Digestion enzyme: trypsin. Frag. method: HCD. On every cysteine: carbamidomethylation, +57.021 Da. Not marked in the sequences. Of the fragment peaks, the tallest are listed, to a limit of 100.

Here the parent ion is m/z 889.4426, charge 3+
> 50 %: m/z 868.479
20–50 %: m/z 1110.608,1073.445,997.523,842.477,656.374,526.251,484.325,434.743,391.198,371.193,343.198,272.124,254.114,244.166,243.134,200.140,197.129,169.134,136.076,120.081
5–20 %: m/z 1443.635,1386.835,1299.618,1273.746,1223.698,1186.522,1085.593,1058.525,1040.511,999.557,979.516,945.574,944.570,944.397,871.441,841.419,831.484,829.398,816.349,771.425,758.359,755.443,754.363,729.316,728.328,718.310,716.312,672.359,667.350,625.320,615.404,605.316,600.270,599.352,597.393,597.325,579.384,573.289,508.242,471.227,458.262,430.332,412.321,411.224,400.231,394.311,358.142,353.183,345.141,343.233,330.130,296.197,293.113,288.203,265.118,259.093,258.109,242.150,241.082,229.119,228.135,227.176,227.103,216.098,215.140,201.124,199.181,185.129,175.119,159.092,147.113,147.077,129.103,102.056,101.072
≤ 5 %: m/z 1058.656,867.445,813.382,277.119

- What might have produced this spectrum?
  SSPVPEMLEESQELLEPVVDDVPK, 0.99

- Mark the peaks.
  101.072 immonium Q | 102.056 immonium E | 129.103 y1-H2O | 147.077 a2 | 147.113 y1 | 244.166 y2 | 254.114 b3-H2O | 272.124 b3 | 296.197 internal-PVV | 330.130 internal-VDD | 343.198 a4 | 343.233 y3 | 345.141 internal-ESQ | 353.183 b4-H2O | 358.142 internal-PEM | 371.193 b4 | 411.224 internal-PVVD | 434.743 y8²⁺ | 458.262 y4 | 471.227 internal-PEML | 526.251 internal-PVVDD | 573.289 y5 | 600.270 internal-PEMLE | 625.320 internal-PVVDDV | 667.350 internal-PVPEML | 672.359 y6 | 728.328 b7 | 729.316 internal-PEMLEE | 771.425 y7 | 841.419 b8 | 868.479 y8 | 979.516 y9-H2O | 997.523 y9 | 1110.608 y10 | 1186.522 b11 | 1223.698 y11 | 1443.635 b13

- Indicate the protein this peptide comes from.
  DENN domain-containing protein 4C (DENND4C, Q5VZ89), residues 1125 to 1148.